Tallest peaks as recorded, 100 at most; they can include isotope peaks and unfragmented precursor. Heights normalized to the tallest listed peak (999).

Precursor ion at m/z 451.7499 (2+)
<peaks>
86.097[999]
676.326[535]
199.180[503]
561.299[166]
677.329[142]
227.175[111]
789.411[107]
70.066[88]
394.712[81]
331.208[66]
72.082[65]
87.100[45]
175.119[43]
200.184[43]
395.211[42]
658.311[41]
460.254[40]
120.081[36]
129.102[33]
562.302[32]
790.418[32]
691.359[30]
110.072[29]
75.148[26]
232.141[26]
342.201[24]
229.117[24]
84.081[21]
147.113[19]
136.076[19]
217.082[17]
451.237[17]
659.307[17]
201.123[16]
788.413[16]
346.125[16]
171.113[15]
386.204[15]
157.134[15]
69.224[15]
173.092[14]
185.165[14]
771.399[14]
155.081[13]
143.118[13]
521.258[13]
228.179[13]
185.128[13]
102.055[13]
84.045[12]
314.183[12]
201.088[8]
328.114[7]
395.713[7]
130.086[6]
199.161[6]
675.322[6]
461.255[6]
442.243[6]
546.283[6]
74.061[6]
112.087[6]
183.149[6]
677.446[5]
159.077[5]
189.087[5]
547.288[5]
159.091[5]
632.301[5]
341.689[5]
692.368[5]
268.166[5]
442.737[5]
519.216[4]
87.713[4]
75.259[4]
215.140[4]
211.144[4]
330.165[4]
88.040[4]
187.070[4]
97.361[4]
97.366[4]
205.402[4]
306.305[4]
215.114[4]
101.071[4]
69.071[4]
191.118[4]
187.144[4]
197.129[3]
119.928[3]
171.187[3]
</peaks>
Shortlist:
  LLDTEVGR (prob. 99%)
Modifications: none
Molecular formula: C38H67N11O14
Monoisotopic mass: 901.4869 Da
Share of listed intensity explained: 81%
Cleavages seen: 7 of 7
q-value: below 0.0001
From protein: Fervidolysin, Serine peptidase, MEROPS family S08A (Pden_0950, A1B0L7)
Protein positions: 68-75
Residues the ladder does not order: none
Interpreted peaks: y1 175.119; y2 232.141; y3 331.208; y4 460.254; y5 561.299; y6 676.326; y7 789.411; b2 227.175; b3 342.201; y2-NH3 215.114; y3-NH3 314.183; y4-H2O 442.243; y6-H2O 658.311; y7-H2O 771.399; y7-H2O 2+ 386.204; a2 199.180; internal-DT-CO 189.087; internal-LD-CO 201.123; internal-DT 217.082; internal-LD 229.117; internal-DTE-H2O 328.114; internal-LDT 330.165; internal-DTE 346.125; Imm-V 72.082; Imm-T 74.061; Imm-E-H2O 84.045; Imm-L/I 86.097; Imm-D 88.040; Imm-E 102.055; Imm-R-NH3 112.087; Imm-L/I M+1 87.100; a2 M+1 200.184; b2 M+1 228.179; y4 M+1 461.255; y5 M+1 562.302; y6 M+1 677.329; y7 M+1 790.418
Likely co-fragmented peptide: LPGISESAK [z=2] - y1 147.113; b2 211.144; b3 268.166; y5 521.258; y7 691.359; y8 788.413

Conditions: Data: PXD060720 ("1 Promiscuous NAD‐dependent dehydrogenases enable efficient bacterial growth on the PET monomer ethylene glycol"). The material is from Paracoccus denitrificans SD1. Sample details: material: cells. For digestion, trypsin was used. The instrument in this experiment was Orbitrap Exploris 480; ions were fragmented by HCD.